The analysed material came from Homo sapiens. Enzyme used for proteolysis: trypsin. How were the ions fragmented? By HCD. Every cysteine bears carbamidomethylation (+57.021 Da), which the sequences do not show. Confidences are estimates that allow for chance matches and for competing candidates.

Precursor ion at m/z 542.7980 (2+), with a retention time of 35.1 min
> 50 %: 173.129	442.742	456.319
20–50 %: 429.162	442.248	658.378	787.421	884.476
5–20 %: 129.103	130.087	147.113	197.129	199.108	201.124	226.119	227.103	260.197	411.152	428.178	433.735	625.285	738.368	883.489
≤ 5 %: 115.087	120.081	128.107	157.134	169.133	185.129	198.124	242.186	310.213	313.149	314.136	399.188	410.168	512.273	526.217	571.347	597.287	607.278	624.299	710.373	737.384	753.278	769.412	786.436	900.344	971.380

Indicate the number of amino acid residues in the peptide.
Its length is 10 residues.

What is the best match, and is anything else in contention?
SLPQ[Deamidated]SDPVLK
Confidence: confident, 99%

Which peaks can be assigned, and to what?
y1-H2O	129.10
y1-NH3	130.09
y1	147.11
int PV-CO	169.13
a2	173.13
int PV	197.13
int PQ[Deamidated]-CO	199.11
b2	201.12
int PQ[Deamidated]	227.10
y2-H2O	242.19
y2	260.20
int PVL	310.21
int PQ[Deamidated]S	314.14
int SDPV	399.19
int PQ[Deamidated]SD	429.16
y8-H2O²⁺	433.74
y8²⁺	442.74
y4	456.32
int PQ[Deamidated]SDP	526.22
y5	571.35
int PQ[Deamidated]SDPV	625.29
y6	658.38
y7-H2O	769.41
y7	787.42
y8	884.48

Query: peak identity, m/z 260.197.
The ion y2 accounts for m/z 260.197: the last 2 residues (LK), charge 1+.

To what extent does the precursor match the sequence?
m/z (calc) = 542.7979; error = +0.2 ppm.

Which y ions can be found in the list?
y1, y2, y4, y5, y6, y7 and y8.